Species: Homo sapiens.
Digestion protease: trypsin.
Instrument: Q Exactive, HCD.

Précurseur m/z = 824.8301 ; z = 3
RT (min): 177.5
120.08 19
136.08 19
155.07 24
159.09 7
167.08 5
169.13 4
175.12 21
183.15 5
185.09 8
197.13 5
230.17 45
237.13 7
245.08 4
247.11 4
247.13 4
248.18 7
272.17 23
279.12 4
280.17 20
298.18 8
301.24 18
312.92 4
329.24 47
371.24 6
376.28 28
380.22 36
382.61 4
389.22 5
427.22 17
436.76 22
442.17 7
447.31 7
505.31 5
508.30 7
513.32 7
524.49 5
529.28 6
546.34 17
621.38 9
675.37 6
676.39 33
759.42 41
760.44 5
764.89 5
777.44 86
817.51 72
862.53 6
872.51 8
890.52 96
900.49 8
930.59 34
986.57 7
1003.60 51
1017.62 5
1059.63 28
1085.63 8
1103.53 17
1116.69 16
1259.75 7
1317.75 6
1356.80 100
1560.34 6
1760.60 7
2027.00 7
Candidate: (+229.16)-VPSYTLILPSLELPVLHVPR [99%]
Mods: a TMT 6/10/11-plex tag on the N-terminus; Formula: C115[13C]4H195N26[15N]O29; Monoisotopic mass: 2471.4719 Da; Mass error: -1.4 ppm; Cleavages seen: 16 of 19; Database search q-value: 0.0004; Source protein: Apolipoprotein B-100 (APOB, P04114); Organism: Homo sapiens; Precursor neutral mass: 2471.468 Da; Order not shown by the fragments: P2-S3, S10-L11, P14-V15
Fragment ions:
- 1356.80: y12
- 890.52: b6
- 777.44: b5
- 817.51: y7
- 1003.60: b7
- 329.24: b1
- 230.17: intact tag
- 759.42: b5-H2O
- 930.59: y8
- 676.39: b4
- 1059.63: y9
- 272.17: y2
- 175.12: y1
- 280.17: int. LPS-H2O
- 136.08: immonium Y
- 301.24: a1
- 546.34: int. PVLHV
- 427.22: int. PSLE
- 1116.69: b8
- 621.38: y5
- 298.18: int. LPS
- 872.51: b6-H2O
- 185.09: int. PS
- 513.32: b3
- 237.13: int. HV
- 1259.75: y11
- 508.30: y4
- 371.24: y3
- 862.53: a6
- 675.37: int. PSYTLI
- 167.08: int. PS-H2O
- 197.13: int. PV
- 169.13: int. PV-CO